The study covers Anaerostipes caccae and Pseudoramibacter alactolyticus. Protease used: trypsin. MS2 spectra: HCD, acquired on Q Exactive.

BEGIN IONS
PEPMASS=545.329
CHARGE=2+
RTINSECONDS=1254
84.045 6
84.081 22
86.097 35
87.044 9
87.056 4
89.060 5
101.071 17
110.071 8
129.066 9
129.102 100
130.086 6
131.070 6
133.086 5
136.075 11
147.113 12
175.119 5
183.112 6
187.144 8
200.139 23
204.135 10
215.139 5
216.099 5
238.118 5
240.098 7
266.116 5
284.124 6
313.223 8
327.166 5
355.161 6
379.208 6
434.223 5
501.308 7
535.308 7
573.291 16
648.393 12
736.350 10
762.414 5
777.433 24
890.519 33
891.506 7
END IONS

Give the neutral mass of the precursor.
1088.643 Da, obtained as 2 × (m/z − 1.00728).

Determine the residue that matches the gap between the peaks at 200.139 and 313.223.
They sit 113.084 apart, and that matches leucine or isoleucine (L/I) (residue mass 113.084).

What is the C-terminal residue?
K (lysine).

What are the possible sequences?
AKIELSSTLK (prob. 99%)

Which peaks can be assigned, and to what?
[(147.113, "y1+ +K"), (535.308, "y5+"), (648.393, "y6+ +L"), (777.433, "y7+ +E"), (890.519, "y8+ +I"), (200.139, "b2+ +AK"), (313.223, "b3+ +I"), (129.102, "y1-H2O+"), (130.086, "y1-NH3+"), (183.112, "b2-NH3+"), (84.045, "immonium E-H2O"), (84.081, "immonium K-NH3"), (86.097, "immonium L/I")]

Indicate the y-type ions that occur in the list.
y1, y5, y6, y7 and y8.

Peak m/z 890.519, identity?
It is y8+ at m/z 890.519: the last 8 residues (IELSSTLK), charge 1+.

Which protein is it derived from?
Chaperone protein DnaK (dnaK, E6MK02, Pseudoramibacter alactolyticus), residues 241 to 250.